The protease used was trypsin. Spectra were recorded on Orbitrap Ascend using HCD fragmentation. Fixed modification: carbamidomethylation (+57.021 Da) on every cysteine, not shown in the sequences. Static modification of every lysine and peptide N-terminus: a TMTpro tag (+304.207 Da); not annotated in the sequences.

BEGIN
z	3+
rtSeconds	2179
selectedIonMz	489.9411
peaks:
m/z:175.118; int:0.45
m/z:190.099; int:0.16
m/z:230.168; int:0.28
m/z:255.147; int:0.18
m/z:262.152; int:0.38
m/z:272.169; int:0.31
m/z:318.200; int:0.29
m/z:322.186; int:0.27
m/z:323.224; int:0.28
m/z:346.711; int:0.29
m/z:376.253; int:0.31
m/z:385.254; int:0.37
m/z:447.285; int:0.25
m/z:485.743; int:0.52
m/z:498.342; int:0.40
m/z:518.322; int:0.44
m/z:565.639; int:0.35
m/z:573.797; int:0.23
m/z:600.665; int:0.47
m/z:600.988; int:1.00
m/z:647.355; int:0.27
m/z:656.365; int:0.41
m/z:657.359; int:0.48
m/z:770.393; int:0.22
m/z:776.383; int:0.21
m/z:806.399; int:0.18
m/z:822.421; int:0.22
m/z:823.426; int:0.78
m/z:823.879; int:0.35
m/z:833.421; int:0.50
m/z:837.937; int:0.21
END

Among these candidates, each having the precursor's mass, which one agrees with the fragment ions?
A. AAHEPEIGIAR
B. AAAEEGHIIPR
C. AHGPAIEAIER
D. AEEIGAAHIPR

Candidate B, AAAEEGHIIPR. Matches among the b and y ions: 4 for A, 12 for B, 3 for C and 5 for D.

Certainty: secure
Fragment ions: 175.118 y1+, 255.147 y2-NH3+, 272.169 y2+, 318.200 y5++, 346.711 y6++, 376.253 b1+, 385.254 y3+, 447.285 b2+, 485.743 b7++, 498.342 y4+, 518.322 b3+, 647.355 b10++, 833.421 b6+